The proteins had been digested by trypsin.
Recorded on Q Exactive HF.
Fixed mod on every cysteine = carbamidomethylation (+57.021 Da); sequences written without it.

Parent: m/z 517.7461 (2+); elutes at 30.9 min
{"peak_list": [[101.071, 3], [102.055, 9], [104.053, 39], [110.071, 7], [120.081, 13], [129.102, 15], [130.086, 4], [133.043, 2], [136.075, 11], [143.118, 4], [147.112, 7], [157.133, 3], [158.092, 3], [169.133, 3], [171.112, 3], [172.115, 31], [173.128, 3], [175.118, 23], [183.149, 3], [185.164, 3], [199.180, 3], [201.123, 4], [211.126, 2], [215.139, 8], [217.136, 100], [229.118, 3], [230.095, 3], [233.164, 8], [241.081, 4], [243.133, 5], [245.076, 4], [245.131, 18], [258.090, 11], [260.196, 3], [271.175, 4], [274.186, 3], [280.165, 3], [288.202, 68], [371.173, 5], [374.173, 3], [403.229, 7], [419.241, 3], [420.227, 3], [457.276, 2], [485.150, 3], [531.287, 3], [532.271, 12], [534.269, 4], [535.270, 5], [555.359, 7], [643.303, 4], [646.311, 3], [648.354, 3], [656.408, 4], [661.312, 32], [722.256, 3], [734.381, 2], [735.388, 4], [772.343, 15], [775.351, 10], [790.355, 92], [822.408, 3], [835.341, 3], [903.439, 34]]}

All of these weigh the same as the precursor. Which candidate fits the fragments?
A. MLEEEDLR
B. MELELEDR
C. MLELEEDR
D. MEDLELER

Choose A, MLEEEDLR. b and y ion matches: 9 for A, 5 for B, 6 for C and 2 for D.

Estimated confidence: very strong, 99%
What each peak is:
175.118  y1 +R
288.202  y2 +L
403.229  y3 +D
532.271  y4 +E
661.312  y5 +E
790.355  y6 +E
903.439  y7 +L
245.131  b2 +ML
374.173  b3 +E
158.092  y1-NH3
271.175  y2-NH3
643.303  y5-H2O
772.343  y6-H2O
217.136  a2
201.123  int(DL-CO)
215.139  int(LE-CO)
229.118  int(DL)
243.133  int(LE)
245.076  int(ED)
102.055  Imm-E
104.053  Imm-M
Likely interfering peptide: KGTAVNNESIDIMR, 3+, precursor 516.60. Ions: y3 419.241, b5 457.276, y4 534.269, y6 734.381